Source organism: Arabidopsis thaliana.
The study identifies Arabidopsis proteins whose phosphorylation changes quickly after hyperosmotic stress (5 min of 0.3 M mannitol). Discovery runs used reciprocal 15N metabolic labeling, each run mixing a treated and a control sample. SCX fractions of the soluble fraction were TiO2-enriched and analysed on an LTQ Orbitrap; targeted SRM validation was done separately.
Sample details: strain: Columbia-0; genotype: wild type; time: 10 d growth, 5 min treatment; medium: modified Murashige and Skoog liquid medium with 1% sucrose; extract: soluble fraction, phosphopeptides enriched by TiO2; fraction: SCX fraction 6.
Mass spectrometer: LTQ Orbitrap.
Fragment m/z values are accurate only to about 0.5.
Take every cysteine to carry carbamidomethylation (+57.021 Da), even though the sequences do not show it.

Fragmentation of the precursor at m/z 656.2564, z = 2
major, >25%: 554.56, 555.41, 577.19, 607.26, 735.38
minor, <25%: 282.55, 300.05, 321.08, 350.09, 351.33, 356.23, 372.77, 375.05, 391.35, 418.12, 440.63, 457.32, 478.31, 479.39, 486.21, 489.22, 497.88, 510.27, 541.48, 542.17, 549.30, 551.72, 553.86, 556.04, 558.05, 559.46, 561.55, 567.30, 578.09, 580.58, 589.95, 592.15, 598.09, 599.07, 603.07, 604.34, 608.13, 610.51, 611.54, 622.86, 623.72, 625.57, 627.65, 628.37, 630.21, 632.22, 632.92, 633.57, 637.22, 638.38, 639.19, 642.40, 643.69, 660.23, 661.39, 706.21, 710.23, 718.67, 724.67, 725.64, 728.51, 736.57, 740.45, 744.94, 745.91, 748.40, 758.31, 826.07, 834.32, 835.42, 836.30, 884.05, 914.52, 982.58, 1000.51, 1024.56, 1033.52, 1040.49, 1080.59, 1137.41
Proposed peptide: DSDCVT(+79.97)PPQGR
Confidence in the match: 0.99
Close rivals: none found
Modified residues: phosphorylation on T6 | Formula: C48H79N16O23PS | Error: +1.5 ppm | Explained intensity: 48% | Backbone bonds with an ion: 6 of 10 | Protein match: AUGMIN subunit 2 (AUG2, O48767) | Protein positions: 234-244 | Precursor neutral mass: 1310.498 Da
Peak assignments: 554.56 = y5; 735.38 = y6; 577.19 = b5; 607.26 = parent-H3PO4 2+; 555.41 = y5 13C; 637.22 = y6-H3PO4; 834.32 = y7; 478.31 = b4; 1080.59 = b9; 660.23 = b6-H3PO4; 457.32 = y4; 982.58 = b9-H3PO4; 758.31 = b6; 578.09 = b5 13C; 479.39 = b4 13C; 835.42 = y7 13C; 1137.41 = b10; 300.05 = b3-H2O